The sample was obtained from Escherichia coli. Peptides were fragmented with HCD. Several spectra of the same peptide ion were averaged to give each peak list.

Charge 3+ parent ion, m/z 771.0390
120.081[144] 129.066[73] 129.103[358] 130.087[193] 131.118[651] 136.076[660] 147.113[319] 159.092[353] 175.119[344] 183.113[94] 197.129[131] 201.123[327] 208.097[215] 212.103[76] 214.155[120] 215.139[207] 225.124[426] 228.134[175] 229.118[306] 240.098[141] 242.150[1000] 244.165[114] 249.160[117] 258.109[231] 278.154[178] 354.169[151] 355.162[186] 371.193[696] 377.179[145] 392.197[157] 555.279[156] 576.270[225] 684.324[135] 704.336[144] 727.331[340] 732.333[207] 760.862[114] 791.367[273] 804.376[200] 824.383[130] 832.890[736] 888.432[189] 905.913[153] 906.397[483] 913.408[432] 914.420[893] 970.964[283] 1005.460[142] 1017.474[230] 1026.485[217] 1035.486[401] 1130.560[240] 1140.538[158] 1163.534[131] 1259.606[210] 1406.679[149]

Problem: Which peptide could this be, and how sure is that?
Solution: LQELYGSNFEIERPNENMK
Reliability: confident, 99%

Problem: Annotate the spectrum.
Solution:
120.08	immonium F
129.10	y(1)-H2O
130.09	y(1)-NH3
136.08	immonium Y
147.11	y(1)
212.10	int. PN
214.16	a(2)
225.12	b(2)-NH3
240.10	int. QE-H2O
242.15	b(2)
258.11	int. QE
278.15	y(2)
354.17	b(3)-NH3
371.19	b(3)
392.20	y(3)
732.33	y(6)
760.86	y(12)²⁺
804.38	y(13)²⁺
824.38	y(14)-NH3²⁺
832.89	y(14)²⁺
888.43	y(7)
905.91	y(15)-NH3²⁺
914.42	y(15)²⁺
970.96	y(16)²⁺
1017.47	y(8)
1026.49	y(17)-H2O²⁺
1035.49	y(17)²⁺
1130.56	y(9)
1163.53	b(10)-H2O
1259.61	y(10)
1406.68	y(11)